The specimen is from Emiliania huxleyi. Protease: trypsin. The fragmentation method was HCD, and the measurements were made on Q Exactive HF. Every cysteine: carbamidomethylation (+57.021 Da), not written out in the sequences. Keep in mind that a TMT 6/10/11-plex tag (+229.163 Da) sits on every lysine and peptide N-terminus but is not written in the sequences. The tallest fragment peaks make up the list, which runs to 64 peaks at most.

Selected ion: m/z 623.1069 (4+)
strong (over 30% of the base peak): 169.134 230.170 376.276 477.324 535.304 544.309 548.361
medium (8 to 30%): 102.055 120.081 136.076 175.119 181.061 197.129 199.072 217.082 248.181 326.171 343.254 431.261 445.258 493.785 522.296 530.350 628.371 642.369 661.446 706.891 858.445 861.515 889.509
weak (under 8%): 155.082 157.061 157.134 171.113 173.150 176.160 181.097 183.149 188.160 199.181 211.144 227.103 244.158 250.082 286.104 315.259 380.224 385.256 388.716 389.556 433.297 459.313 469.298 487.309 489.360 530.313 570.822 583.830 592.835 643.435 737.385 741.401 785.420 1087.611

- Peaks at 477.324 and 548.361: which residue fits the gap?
  Gap: 71.037 | Match: alanine (A) | Residue mass: 71.037

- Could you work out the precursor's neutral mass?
  2488.398 Da; that is (m/z − 1.00728) times 4.

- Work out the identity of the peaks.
  376.276,y1
230.170,whole tag
477.324,y2
548.361,y3
544.309,b8^2
535.304,b8-18^2
169.134,internal PV-28
642.369,b10^2
445.258,b6^2
197.129,internal PV
530.350,y3-18
706.891,b11^2
889.509,b6
199.072,internal ES-18
120.081,immonium F
326.171,internal PVE
661.446,y4
102.055,immonium E
493.785,b7^2
858.445,b14^2
217.082,internal ES
861.515,a6
183.149,internal LP-28
1087.611,b8
643.435,y4-18
583.830,b9-18^2
530.313,y8-18^2
171.113,internal GL
459.313,y2-18
741.401,b12-18^2
388.716,b5^2
592.835,b9^2
211.144,internal LP

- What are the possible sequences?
  RGEFGLPTPVESSELLATK (firm, 99%)

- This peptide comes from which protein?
  Triosephosphate isomerase (EMIHUDRAFT_438339, R1BGG4), residues 98 to 116; number of other genes with the same peptide: 1.

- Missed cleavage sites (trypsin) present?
  Count: 1. Location: after R1.